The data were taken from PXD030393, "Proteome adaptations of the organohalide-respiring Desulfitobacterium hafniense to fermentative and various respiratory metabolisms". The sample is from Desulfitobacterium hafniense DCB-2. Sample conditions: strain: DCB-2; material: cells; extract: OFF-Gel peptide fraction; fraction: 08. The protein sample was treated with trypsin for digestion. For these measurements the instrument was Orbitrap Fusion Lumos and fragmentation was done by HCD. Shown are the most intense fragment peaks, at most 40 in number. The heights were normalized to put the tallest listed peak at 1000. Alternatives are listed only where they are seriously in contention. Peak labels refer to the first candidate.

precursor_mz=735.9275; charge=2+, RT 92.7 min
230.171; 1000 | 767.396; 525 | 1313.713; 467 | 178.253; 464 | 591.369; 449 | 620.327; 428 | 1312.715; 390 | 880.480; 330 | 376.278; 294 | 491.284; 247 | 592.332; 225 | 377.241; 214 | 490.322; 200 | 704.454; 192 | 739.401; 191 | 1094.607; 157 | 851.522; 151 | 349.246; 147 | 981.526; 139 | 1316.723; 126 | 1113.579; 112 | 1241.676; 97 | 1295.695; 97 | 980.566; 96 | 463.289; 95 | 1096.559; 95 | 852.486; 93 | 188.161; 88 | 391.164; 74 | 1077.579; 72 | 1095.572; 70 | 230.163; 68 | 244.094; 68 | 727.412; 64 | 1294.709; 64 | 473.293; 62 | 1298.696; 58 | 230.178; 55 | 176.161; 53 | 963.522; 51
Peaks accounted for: 376.278 [y1+ +K(tmt)], 490.322 [y2+ +N], 591.369 [y3+ +T], 704.454 [y4+ +I], 851.522 [y5+ +F], 980.566 [y6+ +E], 1094.607 [y7+ +N], 377.241 [b1+ +(tmt)-F], 491.284 [b2+ +N], 620.327 [b3+ +E], 767.396 [b4+ +F], 880.480 [b5+ +I], 981.526 [b6+ +T], 1095.572 [b7+ +N], 473.293 [y2-NH3+], 1077.579 [y7-NH3+], 963.522 [b6-H2O+], 349.246 [a1+], 463.289 [a2+], 592.332 [a3+], 739.401 [a4+], 852.486 [a5+], 727.412 [prec-NH3++], 244.094 [internal NE], 391.164 [internal NEF], 230.171 [cleaved tag]
Suggested sequence: (tmt)-FNEFITNK(tmt) (99%)
Mods: a TMT 6/10/11-plex tag on the N-terminus and a TMT 6/10/11-plex tag on K8
Chemical formula: C63[13C]8H109N13[15N]2O18
Precursor error: +8.2 ppm
Explained intensity: 72%
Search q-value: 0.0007
Neutral mass: 1469.840 Da
Order not fixed by the main ion series: none